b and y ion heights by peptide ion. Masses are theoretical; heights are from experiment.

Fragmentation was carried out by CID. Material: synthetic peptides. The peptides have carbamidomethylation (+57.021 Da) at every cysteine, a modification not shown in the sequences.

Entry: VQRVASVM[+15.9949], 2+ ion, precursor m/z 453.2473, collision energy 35
> 166.053;709 "y1"
> 228.134;70 "b2"
> 265.122;140 "y2"
> 321.190;10 "b6++"
> 339.684;20 "y6++"
> 352.154;260 "y3"
> 370.724;50 "b7++"
> 384.235;130 "b3"
> 403.713;60 "y7++"
> 423.191;90 "y4"
> 483.304;110 "b4"
> 522.259;90 "y5"
> 554.341;480 "b5"
> 641.373;200 "b6"
> 678.360;220 "y6"
> 740.441;999 "b7"
> 806.419;20 "y7"

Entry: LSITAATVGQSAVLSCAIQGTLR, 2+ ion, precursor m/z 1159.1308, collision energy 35
> 389.251;20 "y3"
> 415.255;20 "b4"
> 446.272;130 "y4"
> 486.292;20 "b5"
> 574.331;210 "y5"
> 609.337;50 "y11++"
> 644.856;20 "y12++"
> 658.377;30 "b7"
> 687.415;100 "y6"
> 688.372;50 "y13++"
> 752.401;30 "y14++"
> 757.445;60 "b8"
> 758.452;200 "y7"
> 780.912;20 "y15++"
> 814.467;20 "b9"
> 830.446;20 "y16++"
> 880.970;50 "y17++"
> 916.488;30 "y18++"
> 918.483;470 "y8"
> 942.525;60 "b10"
> 952.007;80 "y19++"
> 1002.531;90 "y20++"
> 1005.515;999 "y9"
> 1029.557;100 "b11"
> 1059.073;60 "y21++"
> 1100.595;110 "b12"
> 1102.589;60 "y22++"
> 1118.599;989 "y10"
> 1199.663;110 "b13"
> 1217.667;320 "y11"
> 1288.704;270 "y12"
> 1312.747;120 "b14"
> 1375.736;300 "y13"
> 1399.779;40 "b15"
> 1503.795;90 "y14"
> 1559.810;40 "b16"
> 1560.816;859 "y15"
> 1630.847;30 "b17"
> 1659.885;120 "y16"
> 1743.931;100 "b18"
> 1760.932;80 "y17"
> 1831.969;40 "y18"
> 1871.990;140 "b19"
> 1903.007;10 "y19"

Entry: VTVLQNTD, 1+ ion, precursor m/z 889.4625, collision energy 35
> 349.135;40 "y3"
> 413.276;110 "b4"
> 477.194;300 "y4"
> 541.334;500 "b5"
> 590.278;490 "y5"
> 655.377;539 "b6"
> 689.346;270 "y6"
> 756.425;999 "b7"
> 790.394;30 "y7"

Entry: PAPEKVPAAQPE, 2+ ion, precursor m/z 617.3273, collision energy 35
> 245.113;260 "y2"
> 373.172;20 "y3"
> 395.193;10 "b4"
> 484.756;10 "y9++"
> 495.274;50 "b10++"
> 515.246;30 "y5"
> 523.287;40 "b5"
> 533.282;999 "y10++"
> 543.801;30 "b11++"
> 568.801;20 "y11++"
> 711.367;30 "y7"
> 719.409;10 "b7"
> 790.446;20 "b8"
> 839.462;20 "y8"
> 861.483;50 "b9"
> 989.541;430 "b10"
> 1065.557;170 "y10"

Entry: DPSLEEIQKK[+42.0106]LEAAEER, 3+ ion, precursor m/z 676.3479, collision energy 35
> 213.087;10 "b2"
> 300.119;30 "b3"
> 304.162;110 "y2"
> 352.664;10 "y6++"
> 409.206;20 "y7++"
> 413.203;40 "b4"
> 433.204;230 "y3"
> 494.259;20 "y8++"
> 504.241;450 "y4"
> 542.246;90 "b5"
> 558.306;110 "y9++"
> 575.278;639 "y5"
> 605.819;999 "b10++"
> 622.336;100 "y10++"
> 662.361;569 "b11++"
> 704.321;979 "y6"
> 726.883;699 "b12++"
> 743.399;160 "y12++"
> 762.401;709 "b13++"
> 784.372;130 "b7"
> 797.920;410 "b14++"
> 807.920;440 "y13++"
> 817.405;270 "y7"
> 862.441;120 "b15++"
> 864.462;140 "y14++"
> 907.978;190 "y15++"
> 912.431;160 "b8"
> 926.962;70 "b16++"
> 987.511;50 "y8"
> 1040.526;60 "b9"
> 1210.631;80 "b10"
> 1323.715;30 "b11"